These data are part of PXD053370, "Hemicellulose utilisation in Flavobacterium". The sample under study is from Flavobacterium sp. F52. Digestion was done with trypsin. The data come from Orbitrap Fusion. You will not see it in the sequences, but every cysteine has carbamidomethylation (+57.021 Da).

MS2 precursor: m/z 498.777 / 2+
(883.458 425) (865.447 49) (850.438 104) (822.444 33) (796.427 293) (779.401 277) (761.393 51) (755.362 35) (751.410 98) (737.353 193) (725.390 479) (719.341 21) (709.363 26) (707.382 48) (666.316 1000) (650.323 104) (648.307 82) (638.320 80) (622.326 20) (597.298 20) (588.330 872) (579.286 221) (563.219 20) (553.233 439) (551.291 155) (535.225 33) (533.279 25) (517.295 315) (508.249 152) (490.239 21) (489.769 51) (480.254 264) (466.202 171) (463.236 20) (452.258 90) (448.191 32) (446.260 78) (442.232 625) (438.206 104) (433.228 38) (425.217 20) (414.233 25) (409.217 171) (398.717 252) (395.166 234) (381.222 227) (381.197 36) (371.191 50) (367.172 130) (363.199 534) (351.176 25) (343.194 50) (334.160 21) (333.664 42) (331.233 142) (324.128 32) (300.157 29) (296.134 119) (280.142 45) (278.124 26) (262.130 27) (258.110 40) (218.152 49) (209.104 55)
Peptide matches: {"ISAHAADLAK": "secure, 99%"}
Matched intensity: 80%; Cleavages seen: 9 of 9; Protein match: Phosphomethylpyrimidine synthase (thiC, A0AAC9CY83); Residues: 503-512; Observed mass: 995.539 Da; Residues whose order the peaks leave open: none
Peaks accounted for: 218.152 = y2, 331.233 = y3, 446.260 = y4, 517.295 = y5, 588.330 = y6, 725.390 = y7, 363.199 = y7²⁺, 796.427 = y8, 398.717 = y8²⁺, 883.458 = y9, 442.232 = y9²⁺, 409.217 = b4, 480.254 = b5, 551.291 = b6, 666.316 = b7, 333.664 = b7²⁺, 779.401 = b8, 850.438 = b9, 707.382 = y7-H2O, 865.447 = y9-H2O, 433.228 = y9-H2O²⁺, 533.279 = b6-H2O, 648.307 = b7-H2O, 761.393 = b8-H2O, 381.197 = b8-H2O²⁺, 381.222 = a4, 452.258 = a5, 638.320 = a7, 751.410 = a8, 822.444 = a9, 489.769 = precursor-H2O²⁺, 209.104 = internal AH, 278.124 = internal SAH-H2O, 280.142 = internal AHA, 296.134 = internal SAH, 351.176 = internal AHAA, 367.172 = internal SAHA, 371.191 = internal AADL, 395.166 = internal HAAD